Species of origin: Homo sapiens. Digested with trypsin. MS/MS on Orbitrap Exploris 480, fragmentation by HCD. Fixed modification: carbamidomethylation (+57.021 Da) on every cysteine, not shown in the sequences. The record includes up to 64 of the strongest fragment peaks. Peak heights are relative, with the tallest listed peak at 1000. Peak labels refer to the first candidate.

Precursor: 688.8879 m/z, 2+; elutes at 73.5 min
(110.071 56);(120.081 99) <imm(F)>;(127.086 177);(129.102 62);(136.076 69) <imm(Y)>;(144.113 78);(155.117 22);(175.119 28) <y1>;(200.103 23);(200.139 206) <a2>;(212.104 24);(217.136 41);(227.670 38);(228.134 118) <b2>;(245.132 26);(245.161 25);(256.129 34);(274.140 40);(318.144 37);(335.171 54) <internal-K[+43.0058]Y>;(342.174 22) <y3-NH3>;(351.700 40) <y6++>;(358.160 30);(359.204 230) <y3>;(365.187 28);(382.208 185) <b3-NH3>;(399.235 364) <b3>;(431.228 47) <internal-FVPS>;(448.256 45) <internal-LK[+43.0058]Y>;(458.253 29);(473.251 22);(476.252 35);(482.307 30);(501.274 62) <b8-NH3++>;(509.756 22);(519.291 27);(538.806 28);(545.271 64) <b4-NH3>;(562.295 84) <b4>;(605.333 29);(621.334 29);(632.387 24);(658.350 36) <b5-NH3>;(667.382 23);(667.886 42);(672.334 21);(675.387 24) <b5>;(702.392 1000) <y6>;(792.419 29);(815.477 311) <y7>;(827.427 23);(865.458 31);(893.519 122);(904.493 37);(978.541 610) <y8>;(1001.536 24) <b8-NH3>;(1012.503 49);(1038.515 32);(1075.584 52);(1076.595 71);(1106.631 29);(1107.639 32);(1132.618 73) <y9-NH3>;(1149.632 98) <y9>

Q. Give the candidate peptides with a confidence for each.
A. NLK[+43.0058]YLPFVPSR
Conf.: 90%

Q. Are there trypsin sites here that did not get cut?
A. No.

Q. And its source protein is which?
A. Fibromodulin (FMOD, Q06828), residues 96 to 106.

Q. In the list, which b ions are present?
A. b2, b3, b4 and b5.